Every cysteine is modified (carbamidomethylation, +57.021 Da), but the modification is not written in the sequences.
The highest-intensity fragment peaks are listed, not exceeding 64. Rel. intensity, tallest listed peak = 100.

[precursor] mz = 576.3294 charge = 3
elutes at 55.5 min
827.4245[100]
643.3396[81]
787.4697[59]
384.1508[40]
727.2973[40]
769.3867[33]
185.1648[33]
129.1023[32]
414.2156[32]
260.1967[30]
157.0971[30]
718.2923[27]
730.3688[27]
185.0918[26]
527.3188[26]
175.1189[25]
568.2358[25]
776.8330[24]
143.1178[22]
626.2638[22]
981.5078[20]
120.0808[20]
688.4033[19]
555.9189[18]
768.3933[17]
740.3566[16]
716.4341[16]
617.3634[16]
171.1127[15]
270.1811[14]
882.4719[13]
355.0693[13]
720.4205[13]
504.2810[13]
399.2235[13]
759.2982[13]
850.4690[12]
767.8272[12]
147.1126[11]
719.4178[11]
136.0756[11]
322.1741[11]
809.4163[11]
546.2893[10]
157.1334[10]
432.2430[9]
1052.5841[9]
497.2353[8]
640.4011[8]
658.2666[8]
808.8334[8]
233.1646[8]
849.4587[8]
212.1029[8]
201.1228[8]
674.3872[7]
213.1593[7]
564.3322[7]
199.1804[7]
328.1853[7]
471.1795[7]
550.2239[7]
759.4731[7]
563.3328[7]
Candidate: FLKDIVAIPSPNGDIK, almost certain
Theoretical neutral mass: 1725.9665 Da
Precursor error: -0.1 ppm
Intensity explained: 48%
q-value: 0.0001
Stretches of unproven order: F1-D4, G13-D14
Ion assignments: 147.1126: y1; 260.1967: y2; 432.2430: y4; 546.2893: y5; 643.3396: y6; 322.1741: y6(2+); 730.3688: y7; 827.4245: y8; 414.2156: y8(2+); 504.2810: b4; 617.3634: b5; 716.4341: b6; 787.4697: b7; 129.1023: y1-H2O; 809.4163: y8-H2O; 233.1646: a2; 759.4731: a7; 328.1853: int DIV; 384.1508: int PNGD; 399.2235: int DIVA; 497.2353: int PNGDI; 568.2358: int PSPNGD; 120.0808: immonium F

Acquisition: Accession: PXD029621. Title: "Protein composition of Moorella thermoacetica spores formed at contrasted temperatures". Sample from Moorella thermoacetica ATCC 39073. Sample conditions: strain: ATCC 39073; material: spores; treatment: sporulation at 55 °C; medium: meat liver agar; extract: total spore protein extract. Proteolysis: trypsin. Instrument: Exactive Plus, HCD.